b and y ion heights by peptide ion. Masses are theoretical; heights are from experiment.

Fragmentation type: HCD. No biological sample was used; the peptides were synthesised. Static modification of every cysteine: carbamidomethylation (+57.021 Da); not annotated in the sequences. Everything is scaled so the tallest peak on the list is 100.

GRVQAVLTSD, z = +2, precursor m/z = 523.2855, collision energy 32
134.045 18 y1
214.130 1 b2
221.077 77 y2
256.651 5 b5^2+
306.185 9 b6^2+
313.198 2 b3
322.124 17 y3
362.727 2 b7^2+
413.251 9 b8^2+
435.209 3 y4
441.257 8 b4
512.294 34 b5
611.362 95 b6
724.446 100 b7
825.494 43 b8
912.526 4 b9

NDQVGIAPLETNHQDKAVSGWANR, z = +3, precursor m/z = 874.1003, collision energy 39
175.119 29 y1
230.077 47 b2
289.162 9 y2
358.136 100 b3
360.199 13 y3
457.204 8 b4
514.226 5 b5
546.278 9 y4
603.300 21 y5
627.310 3 b6
684.842 11 y12^2+
690.332 47 y6
741.863 3 y13^2+
789.400 29 y7
792.387 6 y14^2+
856.909 6 y15^2+
860.437 37 y8
961.977 17 y17^2+
988.532 58 y9
997.496 9 y18^2+
1103.559 38 y10
1231.618 26 y11
1368.677 18 y12
1482.720 7 y13
1583.767 6 y14

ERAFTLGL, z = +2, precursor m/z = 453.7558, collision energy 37
132.102 100 y1
189.123 83 y2
286.151 17 b2
302.207 2 y3
303.156 1 b5^2+
357.188 11 b3
504.257 22 b4
605.304 74 b5
718.388 16 b6
775.410 26 b7

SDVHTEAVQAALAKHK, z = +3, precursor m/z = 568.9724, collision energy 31
147.113 13 y1
203.066 6 b2
284.172 38 y2
298.698 6 y5^2+
302.135 18 b3
334.216 12 y6^2+
369.735 11 y7^2+
370.664 7 b7^2+
412.267 10 y3
420.198 14 b8^2+
433.764 6 y8^2+
439.194 18 b4
483.304 34 y4
484.228 31 b9^2+
518.817 2 y10^2+
519.746 27 b10^2+
540.241 9 b5
555.265 6 b11^2+
583.338 5 y11^2+
596.388 45 y5
633.862 24 y12^2+
667.425 52 y6
669.284 18 b6
702.391 22 y13^2+
738.462 69 y7
740.321 100 b7
751.926 2 y14^2+
839.389 65 b8
866.521 19 y8
965.589 2 y9
967.448 19 b9
1038.485 11 b10
1109.522 10 b11
1293.643 2 b13

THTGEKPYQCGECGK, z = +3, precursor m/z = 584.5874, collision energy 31
147.113 4 y1
204.134 8 y2
239.114 86 b2
340.162 11 b3
364.165 13 y3
493.208 2 y4
526.226 4 b5
549.721 13 y9^2+
550.229 15 y5
613.768 15 y10^2+
654.321 3 b6
678.290 3 y11^2+
694.799 3 b12^2+
706.800 26 y12^2+
710.260 22 y6
757.324 100 y13^2+
803.325 2 b14^2+
825.854 2 y14^2+
838.318 9 y7
1001.382 7 y8
1098.434 43 y9
1226.529 2 y10

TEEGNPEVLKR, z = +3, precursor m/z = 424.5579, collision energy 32
175.119 29 y1
231.098 40 b2
258.187 3 y4^2+
303.214 15 y2
322.708 2 y5^2+
360.140 2 b3
371.235 99 y6^2+
416.298 38 y3
428.256 6 y7^2+
456.767 10 y8^2+
515.366 59 y4
521.288 8 y9^2+
531.205 6 b5
585.809 2 y10^2+
644.409 29 y5
741.462 100 y6
855.505 4 y7
912.526 12 y8

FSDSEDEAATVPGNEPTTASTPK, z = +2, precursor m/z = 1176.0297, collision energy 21
244.166 3 y2
432.245 2 y4
681.236 1 b6
802.430 4 y8
810.279 2 b7
881.316 5 b8
931.473 2 y9
952.353 7 b9
1053.401 6 b10
1102.537 1 y11
1152.469 21 b11
1199.590 100 y12
1298.659 8 y13
1399.706 7 y14
1470.743 4 y15
1541.781 2 y16

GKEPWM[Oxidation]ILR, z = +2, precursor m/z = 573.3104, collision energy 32
175.119 14 y1
186.124 60 b2
288.203 7 y2
315.166 51 b3
367.705 4 y5^2+
401.287 8 y3
416.231 30 y6^2+
544.800 3 y8^2+
548.323 10 y4
734.402 11 y5
831.455 100 y6
960.497 28 y7

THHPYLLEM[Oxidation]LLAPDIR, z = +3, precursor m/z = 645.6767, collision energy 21
175.119 5 y1
239.114 2 b2
250.645 2 y4^2+
288.203 21 y2
342.706 5 y6^2+
375.190 5 b6^2+
376.173 5 b3
399.248 2 y7^2+
431.732 7 b7^2+
472.765 10 y8^2+
496.253 21 b8^2+
500.283 57 y4
537.287 7 y9^2+
569.771 76 b9^2+
571.320 83 y5
593.829 5 y10^2+
626.313 100 b10^2+
682.855 67 b11^2+
684.404 64 y6
718.374 48 b12^2+
749.373 7 b6
780.429 2 y13^2+
797.488 17 y7
824.414 7 b14^2+
862.457 14 b7
944.523 7 y8
991.500 10 b8
1138.535 5 b9
1251.619 5 b10

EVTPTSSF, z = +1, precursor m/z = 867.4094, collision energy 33
166.086 7 y1
229.118 7 b2
253.118 13 y2
330.166 7 b3
340.150 10 y3
441.198 6 y4
538.251 100 y5
639.298 24 y6

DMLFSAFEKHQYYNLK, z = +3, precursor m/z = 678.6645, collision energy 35
147.113 17 y1
247.075 100 b2
260.197 16 y2
360.159 24 b3
374.240 14 y3
483.246 5 y7^2+
507.227 1 b4
537.303 9 y4
547.293 5 y8^2+
603.784 1 b10^2+
611.814 4 y9^2+
685.349 11 y10^2+
700.366 10 y5
720.867 12 y11^2+
764.383 35 y12^2+
828.425 9 y6
837.917 32 y13^2+
894.459 12 y14^2+
965.484 14 y7
1093.579 5 y8
1222.621 2 y9